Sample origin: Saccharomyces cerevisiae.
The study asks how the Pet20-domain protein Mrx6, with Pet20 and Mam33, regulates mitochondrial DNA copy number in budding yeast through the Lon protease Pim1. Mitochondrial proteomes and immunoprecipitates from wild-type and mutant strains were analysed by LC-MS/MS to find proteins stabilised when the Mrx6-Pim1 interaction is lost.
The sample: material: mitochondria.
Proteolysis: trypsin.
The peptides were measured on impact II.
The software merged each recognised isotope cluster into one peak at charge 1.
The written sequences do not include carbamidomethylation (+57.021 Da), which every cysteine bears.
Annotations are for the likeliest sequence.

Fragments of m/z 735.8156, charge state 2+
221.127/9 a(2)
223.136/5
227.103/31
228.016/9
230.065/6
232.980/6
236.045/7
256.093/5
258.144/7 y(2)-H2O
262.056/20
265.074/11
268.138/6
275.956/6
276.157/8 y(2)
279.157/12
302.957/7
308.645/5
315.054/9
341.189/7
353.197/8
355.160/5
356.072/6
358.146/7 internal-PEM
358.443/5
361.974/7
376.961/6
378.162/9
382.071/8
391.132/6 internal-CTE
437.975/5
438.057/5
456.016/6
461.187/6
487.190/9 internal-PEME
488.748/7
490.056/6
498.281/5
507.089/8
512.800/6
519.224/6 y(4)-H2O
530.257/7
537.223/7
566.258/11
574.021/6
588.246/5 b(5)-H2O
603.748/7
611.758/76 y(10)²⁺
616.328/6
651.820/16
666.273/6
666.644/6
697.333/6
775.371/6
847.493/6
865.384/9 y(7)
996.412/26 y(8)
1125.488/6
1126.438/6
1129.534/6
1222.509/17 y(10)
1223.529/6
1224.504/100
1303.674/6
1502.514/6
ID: FTPEMEAQCTEK 90%
Monoisotopic mass: 1469.6167 Da | Intensity explained: 28% | Cleavages seen: 4 of 11 | Protein match: Uncharacterized peptide chain release factor-like protein YLR281C, mitochondrial (YLR281C, Q05863) | Position in protein: 29-40 | Protein's organism: Saccharomyces cerevisiae